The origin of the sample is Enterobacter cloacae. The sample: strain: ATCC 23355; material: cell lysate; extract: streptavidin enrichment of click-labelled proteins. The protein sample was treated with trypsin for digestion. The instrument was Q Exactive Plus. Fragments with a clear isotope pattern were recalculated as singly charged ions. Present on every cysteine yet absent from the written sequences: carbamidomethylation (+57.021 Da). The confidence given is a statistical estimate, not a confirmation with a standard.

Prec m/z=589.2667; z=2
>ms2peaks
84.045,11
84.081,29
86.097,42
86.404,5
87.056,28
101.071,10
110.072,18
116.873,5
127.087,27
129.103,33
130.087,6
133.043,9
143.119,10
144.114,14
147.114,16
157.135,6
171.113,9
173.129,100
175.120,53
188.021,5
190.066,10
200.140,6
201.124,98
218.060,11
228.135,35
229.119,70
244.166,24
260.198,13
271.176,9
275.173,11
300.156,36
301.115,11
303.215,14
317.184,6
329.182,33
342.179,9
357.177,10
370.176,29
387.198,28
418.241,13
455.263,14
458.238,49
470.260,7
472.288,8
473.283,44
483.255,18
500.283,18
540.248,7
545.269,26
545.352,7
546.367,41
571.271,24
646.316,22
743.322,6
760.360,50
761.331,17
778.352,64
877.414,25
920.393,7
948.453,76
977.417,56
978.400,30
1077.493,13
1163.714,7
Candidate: SLGCNTSPGER
P(correct): 0.99
Other possibilities: none
Modified residues: only the fixed ones
Formula: C45H76N16O19S
Theoretical neutral mass: 1176.5193 Da
Precursor error: -0.4 ppm
Intensity explained: 36%
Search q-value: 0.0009
Precursor neutral mass: 1176.519 Da
Peptide ends: one end was not made by the enzyme
Order not fixed by the main ion series: S1-L2, P8-E10
Matched peaks: 84.045 [imm. E-H2O], 86.097 [imm. L/I], 87.056 [imm. N], 133.043 [imm. C(cam)], 173.129 [a2], 175.120 [y1], 201.124 [b2], 458.238 [y4], 545.269 [y5], 646.316 [y6], 760.360 [y7], 920.393 [y8], 977.417 [y9]